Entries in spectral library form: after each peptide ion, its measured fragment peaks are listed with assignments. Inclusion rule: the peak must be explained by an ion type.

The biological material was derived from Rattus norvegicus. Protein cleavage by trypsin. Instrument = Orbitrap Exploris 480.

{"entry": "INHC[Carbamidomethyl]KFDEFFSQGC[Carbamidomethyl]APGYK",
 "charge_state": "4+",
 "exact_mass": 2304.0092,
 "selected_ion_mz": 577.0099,
 "Mz": [120.081, 129.102, 133.043, 136.076, 147.113, 228.134, 310.176, 318.145, 365.193, 367.197, 392.145, 464.250, 535.288, 695.318, 752.339, 1044.461, 1163.529, 1191.529, 1338.600],
 "RelativeIntensity": [100, 73, 12, 45, 33, 7, 8, 11, 5, 11, 4, 63, 22, 7, 22, 5, 9, 10, 5],
 "ion": ["F immonium", "y1-H2O", "C(cam) immonium", "Y immonium", "y1", "b2", "y2", "int. PGY", "b3", "y3", "int. FDE", "y4", "y5", "y6", "y7", "b8", "a9", "b9", "b10"]}
Match probability: 99%

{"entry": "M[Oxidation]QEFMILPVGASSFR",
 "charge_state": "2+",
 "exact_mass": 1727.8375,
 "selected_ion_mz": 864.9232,
 "Mz": [120.081, 175.119, 212.103, 276.102, 325.187, 341.145, 405.144, 405.175, 496.253, 524.215, 552.213, 624.309, 683.253, 796.334, 820.430, 933.515, 1046.599, 1177.639, 1324.707, 1453.748],
 "RelativeIntensity": [18, 15, 5, 18, 4, 4, 20, 4, 4, 4, 13, 9, 4, 4, 100, 40, 34, 15, 17, 11],
 "ion": ["F immonium", "y1", "b2-CH4SO", "b2", "int. PVGA", "b3-CH4SO", "b3", "int. QEF", "y4", "a4", "b4", "y6", "b5", "b6", "y8", "y9", "y10", "y11", "y12", "y13"]}
Match probability: 99%

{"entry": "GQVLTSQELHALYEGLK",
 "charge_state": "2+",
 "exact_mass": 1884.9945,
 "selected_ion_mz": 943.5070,
 "Mz": [129.102, 136.076, 143.118, 147.113, 171.113, 185.165, 186.087, 197.129, 213.160, 215.139, 216.098, 251.150, 260.197, 285.155, 317.218, 446.261, 499.289, 609.330, 694.366, 722.411, 744.888, 793.446, 801.426, 850.962, 930.505, 1043.596, 1093.570, 1154.612, 1164.591, 1277.676, 1387.719, 1440.746, 1488.769, 1601.854, 1700.917],
 "RelativeIntensity": [42, 16, 6, 21, 7, 5, 100, 5, 5, 5, 5, 9, 8, 63, 17, 6, 6, 14, 6, 14, 16, 24, 9, 6, 29, 19, 4, 5, 7, 7, 30, 5, 44, 19, 5],
 "ion": ["y1-H2O", "Y immonium", "int. GL-CO", "y1", "int. GL", "int. VL-CO", "b2", "int. LT-H2O", "int. VL", "int. LT", "int. SQ", "int. LH", "y2", "b3", "y3", "y4", "b5", "y5", "y12++", "y6", "y13++", "y7", "y14++", "y15++", "y8", "y9", "b10", "y10-H2O", "b11", "b12", "y12", "b13", "y13", "y14", "y15"]}
Match probability: 99%